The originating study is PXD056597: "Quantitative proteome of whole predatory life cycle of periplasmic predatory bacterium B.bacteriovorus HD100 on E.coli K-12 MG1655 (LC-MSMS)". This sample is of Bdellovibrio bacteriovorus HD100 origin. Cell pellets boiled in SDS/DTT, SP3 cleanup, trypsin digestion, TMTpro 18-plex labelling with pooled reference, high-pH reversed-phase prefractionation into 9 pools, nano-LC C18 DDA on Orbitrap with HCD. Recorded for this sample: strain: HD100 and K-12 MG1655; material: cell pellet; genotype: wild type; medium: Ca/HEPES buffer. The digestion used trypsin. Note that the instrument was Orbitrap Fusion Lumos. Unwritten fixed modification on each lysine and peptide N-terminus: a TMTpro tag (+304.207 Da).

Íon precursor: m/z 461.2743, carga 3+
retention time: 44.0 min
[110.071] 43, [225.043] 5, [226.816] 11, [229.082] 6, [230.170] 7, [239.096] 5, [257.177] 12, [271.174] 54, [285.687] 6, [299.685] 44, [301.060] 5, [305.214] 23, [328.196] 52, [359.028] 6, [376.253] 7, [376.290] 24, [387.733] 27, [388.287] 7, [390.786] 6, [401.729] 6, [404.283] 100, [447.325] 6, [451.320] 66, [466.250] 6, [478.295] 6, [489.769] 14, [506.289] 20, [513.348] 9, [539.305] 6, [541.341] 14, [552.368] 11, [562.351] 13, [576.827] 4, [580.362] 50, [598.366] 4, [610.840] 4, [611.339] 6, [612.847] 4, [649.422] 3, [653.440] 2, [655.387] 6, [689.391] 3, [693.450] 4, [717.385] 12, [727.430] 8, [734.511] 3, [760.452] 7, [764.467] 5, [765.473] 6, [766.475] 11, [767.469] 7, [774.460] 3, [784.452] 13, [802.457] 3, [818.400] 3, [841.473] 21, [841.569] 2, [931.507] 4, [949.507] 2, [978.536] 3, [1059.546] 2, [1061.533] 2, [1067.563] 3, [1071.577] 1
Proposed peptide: VHGGFEK (0.99)
Calculated mass: 1380.8011 Da | Protein: Lipid/polyisoprenoid-binding YceI-like domain-containing protein (Bd2836, Q6MJE2) | Location: 27-33 | Residues the ladder does not order: none
Explained peaks: 110.071 (H immonium), 271.174 (b2^2+), 299.685 (b3^2+), 305.214 (intact tag), 328.196 (b4^2+), 376.290 (a1), 401.729 (b5^2+), 404.283 (b1), 451.320 (y1), 466.250 (b6^2+), 489.769 (y6^2+), 513.348 (a2), 541.341 (b2), 562.351 (y2-18), 580.362 (y2), 598.366 (b3), 655.387 (b4), 727.430 (y3), 774.460 (a5), 784.452 (y4), 802.457 (b5), 841.473 (y5), 978.536 (y6)